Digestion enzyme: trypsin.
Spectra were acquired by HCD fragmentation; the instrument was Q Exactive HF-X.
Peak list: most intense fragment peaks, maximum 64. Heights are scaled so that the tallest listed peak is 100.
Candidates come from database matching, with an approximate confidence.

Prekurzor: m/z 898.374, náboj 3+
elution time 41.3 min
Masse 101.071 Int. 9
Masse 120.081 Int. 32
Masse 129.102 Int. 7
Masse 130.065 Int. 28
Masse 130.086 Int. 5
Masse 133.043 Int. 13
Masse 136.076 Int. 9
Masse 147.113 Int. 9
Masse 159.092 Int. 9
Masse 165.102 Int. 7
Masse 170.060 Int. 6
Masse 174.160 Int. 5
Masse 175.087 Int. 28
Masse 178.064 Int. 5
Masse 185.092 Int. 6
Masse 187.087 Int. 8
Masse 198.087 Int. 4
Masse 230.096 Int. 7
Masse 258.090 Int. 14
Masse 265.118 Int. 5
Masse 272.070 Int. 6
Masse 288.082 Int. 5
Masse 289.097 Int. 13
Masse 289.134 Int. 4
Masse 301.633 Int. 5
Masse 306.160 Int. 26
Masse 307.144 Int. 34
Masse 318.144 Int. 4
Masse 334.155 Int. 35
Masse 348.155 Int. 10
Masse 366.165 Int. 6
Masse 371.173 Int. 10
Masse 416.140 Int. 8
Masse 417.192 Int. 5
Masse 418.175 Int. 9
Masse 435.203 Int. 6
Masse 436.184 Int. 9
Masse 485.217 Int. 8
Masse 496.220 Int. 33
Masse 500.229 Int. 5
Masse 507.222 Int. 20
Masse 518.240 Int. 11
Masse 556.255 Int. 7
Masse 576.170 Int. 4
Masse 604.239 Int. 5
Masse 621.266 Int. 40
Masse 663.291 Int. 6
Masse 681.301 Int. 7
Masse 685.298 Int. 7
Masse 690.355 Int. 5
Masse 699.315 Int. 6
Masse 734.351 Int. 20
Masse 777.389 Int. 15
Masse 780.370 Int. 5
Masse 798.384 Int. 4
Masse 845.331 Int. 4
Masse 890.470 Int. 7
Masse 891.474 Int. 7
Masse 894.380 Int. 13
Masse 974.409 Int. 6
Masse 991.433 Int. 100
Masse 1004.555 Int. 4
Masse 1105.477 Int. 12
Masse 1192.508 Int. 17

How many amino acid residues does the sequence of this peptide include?
Peptide length = 22 residues.

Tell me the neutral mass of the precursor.
It comes to 2692.100 Da, via (m/z − 1.00728) × 3.

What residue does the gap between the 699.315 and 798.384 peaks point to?
Difference 99.069, in line with valine (V) (residue mass 99.068).

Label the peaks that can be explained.
101.07  Imm-Q
120.08  Imm-F
129.10  y1-H2O
130.09  y1-NH3
133.04  Imm-C(cam)
136.08  Imm-Y
147.11  y1
159.09  Imm-W
230.10  int(PC(+57.02)-CO)
258.09  int(PC(+57.02))
265.12  int(TY)
288.08  int(DGD)
289.10  int(QC(+57.02))
289.13  y2-H2O
306.16  a2
307.14  y2
334.16  b2
348.16  int(TTY-H2O)
366.17  int(TTY)
371.17  int(PC(+57.02)I)
416.14  int(DGDQ)
417.19  b3-H2O
418.18  y3-H2O
435.20  b3
436.18  y3
485.22  int(NPC(+57.02)I)
496.22  y8²⁺
507.22  y4
518.24  b4-H2O
556.26  int(PC(+57.02)INA)
604.24  y5-NH3
621.27  y5
681.30  b5-H2O
685.30  int(PC(+57.02)INAE)
699.32  b5
734.35  y6
780.37  b6-H2O
798.38  b6
894.38  y7
974.41  y8-NH3
991.43  y8
1105.48  y9
1192.51  y10

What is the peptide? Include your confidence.
FWTTYVDGDQC(+57.02)QSNPC(+57.02)INAEC(+57.02)K
Confidence: secure
Alternatives: n/a

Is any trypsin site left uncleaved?
No missed sites.

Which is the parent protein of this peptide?
Vitamin K-dependent protein C (proc.L, A0A8J0VAB2), residues 94 to 115; it is shared, with other genes numbering 1.

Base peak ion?
The peak at m/z 991.433 is assigned to y8, which represents the last 8 residues (PCINAECK), charge 1+.